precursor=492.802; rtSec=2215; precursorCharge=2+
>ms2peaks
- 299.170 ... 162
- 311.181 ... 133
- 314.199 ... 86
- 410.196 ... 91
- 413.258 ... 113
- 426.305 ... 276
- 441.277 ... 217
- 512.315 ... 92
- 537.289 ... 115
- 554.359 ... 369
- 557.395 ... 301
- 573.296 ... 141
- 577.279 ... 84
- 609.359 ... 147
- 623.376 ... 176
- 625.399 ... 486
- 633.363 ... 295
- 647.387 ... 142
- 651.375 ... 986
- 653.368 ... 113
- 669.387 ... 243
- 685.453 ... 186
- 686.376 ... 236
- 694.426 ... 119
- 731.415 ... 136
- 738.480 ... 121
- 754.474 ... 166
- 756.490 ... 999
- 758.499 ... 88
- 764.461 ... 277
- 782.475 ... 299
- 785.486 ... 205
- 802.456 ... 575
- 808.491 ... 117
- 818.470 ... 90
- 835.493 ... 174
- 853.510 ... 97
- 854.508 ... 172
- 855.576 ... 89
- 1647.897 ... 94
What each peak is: {"y5": 557.395, "y6": 685.453, "y7": 756.490, "y8": 855.576, "b6": 669.387, "b7": 782.475, "b8": 853.510, "b4-H2O": 410.196, "b6-H2O": 651.375, "b7-H2O": 764.461, "b8-H2O": 835.493, "a7": 754.474, "internal VAQ": 299.170, "internal KLLA": 426.305, "internal AQKL": 441.277}
Possible sequences:
1) EVAQKLLAL (very strong)
Modified residues: none | Elemental formula: C45H81N11O13 | Calculated monoisotopic mass: 983.6015 Da | Share of listed intensity explained: 51% | Bond coverage: 7 of 8 | From protein: Ubiquitin-associated domain-containing protein 1 (UBAC1, Q9BSL1) | Species: Homo sapiens | Precursor neutral mass: 983.589 Da

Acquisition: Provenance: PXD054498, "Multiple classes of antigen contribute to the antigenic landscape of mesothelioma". The sample derives from Homo sapiens. Recorded for this sample: material: pleural effusion cells; clinical group: epithelioid malignant pleural mesothelioma; extract: HLA class I peptides (W6/32 immunoprecipitation). The spectra come from peptides that were not subjected to protease digestion. The instrument was Bruker Daltonics timsTOF series.